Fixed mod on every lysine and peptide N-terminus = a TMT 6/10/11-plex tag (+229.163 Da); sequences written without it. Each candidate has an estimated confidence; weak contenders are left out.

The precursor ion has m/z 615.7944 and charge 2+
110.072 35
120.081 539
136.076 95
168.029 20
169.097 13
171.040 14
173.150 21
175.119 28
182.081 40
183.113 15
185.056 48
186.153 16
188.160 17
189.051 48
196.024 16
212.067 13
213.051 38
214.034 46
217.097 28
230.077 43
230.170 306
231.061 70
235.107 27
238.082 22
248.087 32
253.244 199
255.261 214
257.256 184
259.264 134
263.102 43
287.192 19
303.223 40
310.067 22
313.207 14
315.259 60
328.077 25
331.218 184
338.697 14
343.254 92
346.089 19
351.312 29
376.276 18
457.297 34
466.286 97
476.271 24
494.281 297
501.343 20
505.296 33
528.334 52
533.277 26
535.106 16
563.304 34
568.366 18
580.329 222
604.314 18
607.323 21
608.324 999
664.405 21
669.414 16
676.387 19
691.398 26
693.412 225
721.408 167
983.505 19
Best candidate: TYNIFDND [probable]
Molecular formula: C52[13C]4H80N11[15N]O19
Calculated monoisotopic mass: 1229.5767 Da
Bonds covered: 5 of 7
Protein match: Cupin type-1 domain-containing protein (KIW84_024656, A0A9D5BCZ9)
Protein positions: 244-251
Neutral mass: 1229.574 Da
Order not fixed by the main ion series: F5-D6, N7-D8
Peak labels:
248.087 → y2
331.218 → b1
494.281 → b2
608.324 → b3
721.408 → b4
983.505 → b6
230.077 → y2-H2O
231.061 → y2-NH3
346.089 → y3-NH3
476.271 → b2-H2O
303.223 → a1
466.286 → a2
580.329 → a3
693.412 → a4
235.107 → int(FD-CO)
263.102 → int(FD)
120.081 → Imm-F
136.076 → Imm-Y
230.170 → tag ion

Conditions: Derived from Lathyrus oleraceus subsp. oleraceus. Sample details: material: seed protein isolate. Cleaved with trypsin. Measurements were performed with Q Exactive as the instrument.